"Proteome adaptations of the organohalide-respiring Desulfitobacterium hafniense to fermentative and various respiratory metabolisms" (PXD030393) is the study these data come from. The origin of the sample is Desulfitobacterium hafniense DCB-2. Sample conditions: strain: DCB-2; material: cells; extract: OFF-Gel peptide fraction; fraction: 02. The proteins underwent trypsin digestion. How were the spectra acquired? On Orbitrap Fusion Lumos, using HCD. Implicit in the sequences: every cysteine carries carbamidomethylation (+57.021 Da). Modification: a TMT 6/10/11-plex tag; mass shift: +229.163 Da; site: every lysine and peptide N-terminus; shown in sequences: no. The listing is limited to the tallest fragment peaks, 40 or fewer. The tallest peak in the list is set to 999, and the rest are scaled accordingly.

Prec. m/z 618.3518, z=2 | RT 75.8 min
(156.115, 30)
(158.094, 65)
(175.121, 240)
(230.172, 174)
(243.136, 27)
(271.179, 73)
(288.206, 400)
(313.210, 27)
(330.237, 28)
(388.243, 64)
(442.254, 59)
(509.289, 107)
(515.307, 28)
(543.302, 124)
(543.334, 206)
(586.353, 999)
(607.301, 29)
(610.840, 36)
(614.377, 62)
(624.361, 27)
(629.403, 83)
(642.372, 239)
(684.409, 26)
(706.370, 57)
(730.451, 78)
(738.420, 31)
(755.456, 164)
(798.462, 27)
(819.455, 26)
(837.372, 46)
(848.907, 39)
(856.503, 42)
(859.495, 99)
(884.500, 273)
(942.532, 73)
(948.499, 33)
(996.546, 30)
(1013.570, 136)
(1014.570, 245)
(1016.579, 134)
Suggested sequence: M[Oxidation]ETVIELR
Probability correct: 99%
Mods: oxidation on M1
Calculated monoisotopic mass: 1234.6794 Da
Matched intensity: 69%
Bonds covered: 7 of 7
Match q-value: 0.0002
From protein: ABC transporter related (Dhaf_3888, B8FSB6)
Protein positions: 1-8
Protein's organism: Desulfitobacterium hafniense
Precursor neutral mass: 1234.689 Da
Order not fixed by the main ion series: none
Labelled peaks: 158.094 -> y1-NH3, 175.121 -> y1, 230.172 -> cleaved tag, 271.179 -> y2-NH3, 288.206 -> y2, 442.254 -> b2-CH4SO, 543.302 -> b3-CH4SO, 586.353 -> precursor-CH4SO++, 607.301 -> b3, 629.403 -> y5, 642.372 -> b4-CH4SO, 706.370 -> b4, 730.451 -> y6, 755.456 -> b5-CH4SO, 819.455 -> b5, 859.495 -> y7, 884.500 -> b6-CH4SO, 948.499 -> b6